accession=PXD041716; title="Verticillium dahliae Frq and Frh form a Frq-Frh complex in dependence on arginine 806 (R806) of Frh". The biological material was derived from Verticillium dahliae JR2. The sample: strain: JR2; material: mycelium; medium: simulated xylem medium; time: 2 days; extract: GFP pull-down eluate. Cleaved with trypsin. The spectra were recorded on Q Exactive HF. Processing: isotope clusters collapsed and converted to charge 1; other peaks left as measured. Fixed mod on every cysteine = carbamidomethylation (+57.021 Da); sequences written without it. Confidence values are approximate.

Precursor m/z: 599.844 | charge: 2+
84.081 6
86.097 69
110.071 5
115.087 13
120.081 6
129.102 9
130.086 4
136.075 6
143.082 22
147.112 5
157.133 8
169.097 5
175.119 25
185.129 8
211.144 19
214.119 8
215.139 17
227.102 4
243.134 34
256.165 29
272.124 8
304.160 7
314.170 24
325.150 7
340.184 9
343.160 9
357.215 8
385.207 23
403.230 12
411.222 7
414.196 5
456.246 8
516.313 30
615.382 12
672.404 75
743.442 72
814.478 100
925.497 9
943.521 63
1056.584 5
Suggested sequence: AALEAAGVIVER (0.99)
Mods: none
Formula: C52H91N15O17
Theoretical neutral mass: 1197.6717 Da
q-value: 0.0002
Protein match: Succinate--CoA ligase [ADP-forming] subunit alpha, mitochondrial (BJF96_g9706, A0A2J8DGA1)
Protein's organism: Verticillium dahliae
Order taken from the database: none
Peaks accounted for: 814.478 -> y8 | 672.404 -> y6 | 743.442 -> y7 | 86.097 -> immonium L/I | 943.521 -> y9 | 243.134 -> LE internal | 516.313 -> y4 | 256.165 -> b3 | 175.119 -> y1 | 314.170 -> ALE internal | 385.207 -> b4 | 143.082 -> b2 | 215.139 -> LE-CO internal | 115.087 -> a2 | 615.382 -> y5 | 403.230 -> y3 | 185.129 -> AL internal | 272.124 -> EAA internal | 357.215 -> a4 | 456.246 -> b5 | 157.133 -> AL-CO internal | 304.160 -> y2